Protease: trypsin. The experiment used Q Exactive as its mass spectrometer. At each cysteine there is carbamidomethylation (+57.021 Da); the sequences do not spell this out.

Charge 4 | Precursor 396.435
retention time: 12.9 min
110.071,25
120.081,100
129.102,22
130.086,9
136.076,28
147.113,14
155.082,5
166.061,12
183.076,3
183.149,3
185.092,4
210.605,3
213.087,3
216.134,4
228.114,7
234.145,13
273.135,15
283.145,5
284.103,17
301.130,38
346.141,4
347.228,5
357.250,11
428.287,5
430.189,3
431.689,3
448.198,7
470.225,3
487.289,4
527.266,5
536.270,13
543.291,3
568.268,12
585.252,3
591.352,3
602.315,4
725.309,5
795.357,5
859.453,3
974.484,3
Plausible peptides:
1) FYHPDKEDGM[Oxidation]LSK - 0.90
Chemical formula: C70H103N17O23S; Backbone bonds with an ion: 5 of 12; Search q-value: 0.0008; Organism: Bos taurus; Residues the ladder does not order: F1-H3, P4-K6, E7-M10
Matched peaks: immonium F = 120.08, internal-YH = 301.13, immonium Y = 136.08, immonium H = 110.07, y1-H2O = 129.10, internal-YH-CO = 273.14, y1 = 147.11, y2 = 234.15, y10-CH4SO++ = 536.27, y10++ = 568.27, y1-NH3 = 130.09, b3 = 448.20, y3 = 347.23, a2 = 283.15, y7 = 795.36, y5-CH4SO = 487.29, internal-PD-CO = 185.09, y2-H2O = 216.13, y6-CH4SO = 602.32, internal-PDKED = 585.25, y9-CH4SO = 974.48, internal-PD = 213.09, internal-PDKE = 470.23, b3-H2O = 430.19, y8-CH4SO = 859.45